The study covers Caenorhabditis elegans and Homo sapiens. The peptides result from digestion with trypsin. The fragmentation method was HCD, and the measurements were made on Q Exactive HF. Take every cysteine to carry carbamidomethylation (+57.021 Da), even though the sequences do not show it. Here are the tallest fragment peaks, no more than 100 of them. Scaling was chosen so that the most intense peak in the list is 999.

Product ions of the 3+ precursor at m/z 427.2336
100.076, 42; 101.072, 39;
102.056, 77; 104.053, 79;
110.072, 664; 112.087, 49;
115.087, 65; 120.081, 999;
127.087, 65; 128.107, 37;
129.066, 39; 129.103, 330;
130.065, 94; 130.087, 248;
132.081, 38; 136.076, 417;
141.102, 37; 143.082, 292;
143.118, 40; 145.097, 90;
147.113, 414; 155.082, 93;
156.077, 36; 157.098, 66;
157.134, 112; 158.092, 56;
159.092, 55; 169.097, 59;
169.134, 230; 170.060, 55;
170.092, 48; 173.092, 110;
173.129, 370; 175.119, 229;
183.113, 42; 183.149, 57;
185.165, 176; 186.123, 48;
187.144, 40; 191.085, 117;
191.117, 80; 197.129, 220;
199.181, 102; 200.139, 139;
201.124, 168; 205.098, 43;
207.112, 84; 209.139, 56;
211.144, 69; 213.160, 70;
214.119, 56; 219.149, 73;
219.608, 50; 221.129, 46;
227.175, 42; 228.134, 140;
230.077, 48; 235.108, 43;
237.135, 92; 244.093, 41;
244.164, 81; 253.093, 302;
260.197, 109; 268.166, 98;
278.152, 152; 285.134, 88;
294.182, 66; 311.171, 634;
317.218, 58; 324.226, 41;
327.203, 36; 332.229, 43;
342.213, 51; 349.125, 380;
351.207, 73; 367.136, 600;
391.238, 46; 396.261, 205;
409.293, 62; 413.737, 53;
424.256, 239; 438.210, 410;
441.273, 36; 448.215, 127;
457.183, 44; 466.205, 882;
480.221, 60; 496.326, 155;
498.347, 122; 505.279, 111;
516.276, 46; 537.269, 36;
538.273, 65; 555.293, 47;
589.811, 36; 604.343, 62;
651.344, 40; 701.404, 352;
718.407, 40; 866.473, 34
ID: HDNVIPVNIMK (near certain)
Error: +2.8 ppm | Cleavages seen: 9 of 10 | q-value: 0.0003 | Stretches of unproven order: H1-D2
What each peak is: {"immonium M": 104.053, "immonium H": 110.072, "y1-H2O+": 129.103, "y1-NH3+": 130.087, "y1+": 147.113, "b2+": 253.093, "y2+": 278.152, "int(PVN)": 311.171, "int(NVI)": 327.203, "b3-H2O+": 349.125, "y6++": 351.207, "b3+": 367.136, "y3+": 391.238, "int(NVIP)": 424.256, "a4+": 438.210, "b4+": 466.205, "y4+": 505.279, "int(PVNIM)": 555.293, "y5+": 604.343, "y6+": 701.404}